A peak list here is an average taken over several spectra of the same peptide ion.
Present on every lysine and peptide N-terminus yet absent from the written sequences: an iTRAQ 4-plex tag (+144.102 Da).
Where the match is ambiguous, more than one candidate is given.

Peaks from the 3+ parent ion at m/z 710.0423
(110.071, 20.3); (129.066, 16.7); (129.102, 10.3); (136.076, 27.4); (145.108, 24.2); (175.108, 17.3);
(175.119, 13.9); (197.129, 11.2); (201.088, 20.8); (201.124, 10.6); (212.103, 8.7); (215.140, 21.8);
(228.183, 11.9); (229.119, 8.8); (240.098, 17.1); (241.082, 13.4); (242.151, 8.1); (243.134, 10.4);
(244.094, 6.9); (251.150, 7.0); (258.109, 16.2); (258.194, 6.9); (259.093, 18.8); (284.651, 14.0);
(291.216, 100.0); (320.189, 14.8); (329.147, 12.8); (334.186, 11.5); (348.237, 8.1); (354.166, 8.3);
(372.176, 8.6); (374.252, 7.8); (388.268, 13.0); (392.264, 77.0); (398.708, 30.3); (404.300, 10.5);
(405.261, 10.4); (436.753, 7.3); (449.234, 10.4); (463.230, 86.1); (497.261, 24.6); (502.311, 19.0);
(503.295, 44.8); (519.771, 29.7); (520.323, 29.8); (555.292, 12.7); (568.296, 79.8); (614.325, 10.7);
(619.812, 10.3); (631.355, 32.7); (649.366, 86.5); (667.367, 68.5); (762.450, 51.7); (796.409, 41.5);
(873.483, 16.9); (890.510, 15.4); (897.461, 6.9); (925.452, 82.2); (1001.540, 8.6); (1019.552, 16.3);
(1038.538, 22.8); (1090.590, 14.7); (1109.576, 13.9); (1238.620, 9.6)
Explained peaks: y1 = 291.216, y4 = 649.366, b7++ = 463.230, b7 = 925.452, b4 = 568.296, y2 = 392.264, b5 = 667.367, y5 = 762.450, y3-NH3 = 503.295, b6 = 796.409, y4-H2O = 631.355, b6++ = 398.708, y3 = 520.323, b8++ = 519.771, b3 = 497.261, tag ion = 145.108, b8 = 1038.538, internal EL-CO = 215.140, internal AE = 201.088, Imm-H = 110.071, y3-H2O = 502.311, internal EE = 259.093, internal EQ-H2O = 240.098, y6-NH3 = 873.483, y7 = 1019.552, internal EQ = 258.109, y6 = 890.510, y8 = 1090.590, b4++ = 284.651, b9 = 1109.576, internal EE-H2O = 241.082, internal AEQ = 329.147, b9++ = 555.292, b5++ = 334.186, internal VE-CO = 201.124, internal EL = 243.134, b10++ = 619.812, b10 = 1238.620, internal VE = 229.119, y7-H2O = 1001.540, internal EEL = 372.176, internal EEL-H2O = 354.166, internal QL = 242.151, y2-H2O = 374.252, y6-H2O++ = 436.753, a7 = 897.461
Best candidate: HSQAVEELAEQLEQTK (0.99)
Chemical formula: C85[13C]6H150N24[15N]2O32
Intensity explained: 86%
Cleavages seen: 13 of 15

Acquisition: In terms of species, the sample is from Plasmodium falciparum. Which fragmentation method? HCD.